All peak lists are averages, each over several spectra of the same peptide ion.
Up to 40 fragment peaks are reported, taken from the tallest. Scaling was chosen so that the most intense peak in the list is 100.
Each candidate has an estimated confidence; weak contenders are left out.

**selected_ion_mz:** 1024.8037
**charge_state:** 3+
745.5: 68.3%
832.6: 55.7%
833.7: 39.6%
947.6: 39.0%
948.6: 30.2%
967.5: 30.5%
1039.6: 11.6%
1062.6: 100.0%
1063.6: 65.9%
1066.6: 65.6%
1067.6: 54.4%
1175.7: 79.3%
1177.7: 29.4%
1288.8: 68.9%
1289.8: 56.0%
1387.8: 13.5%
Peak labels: y(7) (745.5); y(8) (832.6); y(9) (947.6); y(9) iso1 (948.6); b(7) (967.5); y(10) (1062.6); b(8) (1066.6); b(8) iso1 (1067.6); y(11) (1175.7); b(9)-H2O (1177.7); y(12) (1288.8); y(12) iso1 (1289.8); y(13) (1387.8)
Best candidate: LFFHDC(+57.02)FVQ(+0.98)GC(+57.02)DASVLLDDSPTLTGEK [high]
PTMs: carbamidomethylation on C6, deamidation on Q9 and carbamidomethylation on C11
Molecular formula: C135H202N32O46S2
Calculated monoisotopic mass: 3071.3892 Da
Matched intensity: 86%
Bond coverage: 9 of 26

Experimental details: The sample was obtained from Zea mays. The peptide ions were fragmented by HCD. Expect fragment mass errors of up to 0.5 m/z.